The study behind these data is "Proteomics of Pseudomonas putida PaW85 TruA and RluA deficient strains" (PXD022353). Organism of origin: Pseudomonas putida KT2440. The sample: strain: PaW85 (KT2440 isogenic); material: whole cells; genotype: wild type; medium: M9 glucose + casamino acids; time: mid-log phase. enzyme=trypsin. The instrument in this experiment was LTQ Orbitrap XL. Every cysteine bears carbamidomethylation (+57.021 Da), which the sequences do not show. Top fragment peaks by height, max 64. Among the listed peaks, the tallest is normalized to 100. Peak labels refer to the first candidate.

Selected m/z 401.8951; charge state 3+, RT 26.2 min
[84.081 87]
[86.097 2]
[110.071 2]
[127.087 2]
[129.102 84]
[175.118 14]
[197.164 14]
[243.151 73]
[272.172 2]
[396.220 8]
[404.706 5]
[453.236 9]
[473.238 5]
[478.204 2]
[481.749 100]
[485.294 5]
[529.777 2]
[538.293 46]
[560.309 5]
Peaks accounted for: 481.749 -> y9++, 84.081 -> immonium K-NH3, 243.151 -> y4++, 538.293 -> y10++, 175.118 -> y1, 453.236 -> y8++, 396.220 -> p-NH3+++, 473.238 -> y9-NH3++, 404.706 -> y7++, 485.294 -> y4, 110.071 -> immonium H, 478.204 -> internal-PHADG, 529.777 -> y10-NH3++, 86.097 -> immonium L/I, 272.172 -> y2
Match: KIGPHADGRPR
Confidence: 0.99
Modifications: none; Calculated monoisotopic mass: 1202.6632 Da; Intensity explained: 78%; Bonds covered: 7 of 10; Organism: Pseudomonas putida; Order not fixed by the main ion series: H5-D7, G8-R9